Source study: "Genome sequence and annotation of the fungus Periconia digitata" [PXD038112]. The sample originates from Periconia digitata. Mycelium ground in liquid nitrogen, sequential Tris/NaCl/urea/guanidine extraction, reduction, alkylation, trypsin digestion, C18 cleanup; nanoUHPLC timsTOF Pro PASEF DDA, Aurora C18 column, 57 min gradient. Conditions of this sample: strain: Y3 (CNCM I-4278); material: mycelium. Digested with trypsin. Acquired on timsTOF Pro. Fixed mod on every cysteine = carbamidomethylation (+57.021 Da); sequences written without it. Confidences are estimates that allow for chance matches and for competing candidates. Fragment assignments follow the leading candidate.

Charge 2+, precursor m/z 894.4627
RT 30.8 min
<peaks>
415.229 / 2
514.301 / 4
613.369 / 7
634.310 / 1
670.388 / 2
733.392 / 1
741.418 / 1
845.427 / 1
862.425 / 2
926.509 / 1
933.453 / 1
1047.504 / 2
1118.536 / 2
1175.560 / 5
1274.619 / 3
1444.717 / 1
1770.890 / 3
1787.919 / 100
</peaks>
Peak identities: y6 (634.310) | y7 (733.392) | y8 (862.425) | y9 (933.453) | y10 (1047.504) | y11 (1118.536) | y12 (1175.560) | y13 (1274.619) | y15 (1444.717) | b4 (415.229) | b5 (514.301) | b6 (613.369) | b7 (670.388) | b8 (741.418) | b10 (926.509) | parent (1787.919)
Match: VPFAVVGANAEVSTVDGR 0.99
Mods: none
Calculated mass: 1786.9214 Da
Mass error: -5.9 ppm
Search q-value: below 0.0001
Species: Periconia digitata